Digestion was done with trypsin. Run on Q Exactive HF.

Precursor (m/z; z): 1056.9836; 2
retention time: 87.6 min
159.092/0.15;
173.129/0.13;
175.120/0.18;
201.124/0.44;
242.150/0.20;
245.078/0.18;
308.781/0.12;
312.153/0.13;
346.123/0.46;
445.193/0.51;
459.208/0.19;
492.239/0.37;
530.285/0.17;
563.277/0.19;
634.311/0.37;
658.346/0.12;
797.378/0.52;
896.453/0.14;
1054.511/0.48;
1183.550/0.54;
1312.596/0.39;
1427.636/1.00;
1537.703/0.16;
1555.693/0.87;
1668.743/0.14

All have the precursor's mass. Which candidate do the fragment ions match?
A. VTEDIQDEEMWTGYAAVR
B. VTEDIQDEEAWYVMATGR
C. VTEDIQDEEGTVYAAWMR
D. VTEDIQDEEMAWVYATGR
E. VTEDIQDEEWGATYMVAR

C, peptide VTEDIQDEEGTVYAAWMR.

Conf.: confident
Peaks accounted for: immonium W at 159.092, a2 at 173.129, y1 at 175.120, b2 at 201.124, internal IQ at 242.150, internal ED at 245.078, b3-H2O at 312.153, internal TED at 346.123, b4 at 445.193, internal TEDI at 459.208, y3 at 492.239, y4 at 563.277, y5 at 634.311, y6 at 797.378, y7 at 896.453, y9 at 1054.511, y10 at 1183.550, y11 at 1312.596, y12 at 1427.636, y13-H2O at 1537.703, y13 at 1555.693, y14 at 1668.743